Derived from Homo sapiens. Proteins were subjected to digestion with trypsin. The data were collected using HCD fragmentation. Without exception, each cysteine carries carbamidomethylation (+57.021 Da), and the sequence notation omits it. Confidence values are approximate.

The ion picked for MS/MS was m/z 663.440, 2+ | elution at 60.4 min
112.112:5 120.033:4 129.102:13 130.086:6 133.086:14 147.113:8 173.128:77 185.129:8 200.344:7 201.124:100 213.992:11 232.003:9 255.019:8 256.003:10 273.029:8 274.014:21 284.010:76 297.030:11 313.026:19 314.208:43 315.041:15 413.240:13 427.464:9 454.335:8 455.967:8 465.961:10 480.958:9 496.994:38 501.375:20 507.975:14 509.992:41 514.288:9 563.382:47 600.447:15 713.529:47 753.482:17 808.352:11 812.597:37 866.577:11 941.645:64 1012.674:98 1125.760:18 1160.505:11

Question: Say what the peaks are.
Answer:
147.11,y1
501.38,y4
600.45,y5
713.53,y6
812.60,y7
941.65,y8
1012.67,y9
1125.76,y10
563.38,y10^2+
201.12,b2
314.21,b3
514.29,b5
129.10,y1-H2O
130.09,y1-NH3
173.13,a2
185.13,internal IA
413.24,internal IAEV

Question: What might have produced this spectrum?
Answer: {"SLIAEVLVKILK": "99%"}

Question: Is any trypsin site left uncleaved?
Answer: missed=1; after K9.

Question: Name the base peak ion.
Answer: The peak at m/z 201.124 belongs to b2, i.e. the first 2 residues (SL), charge 1+.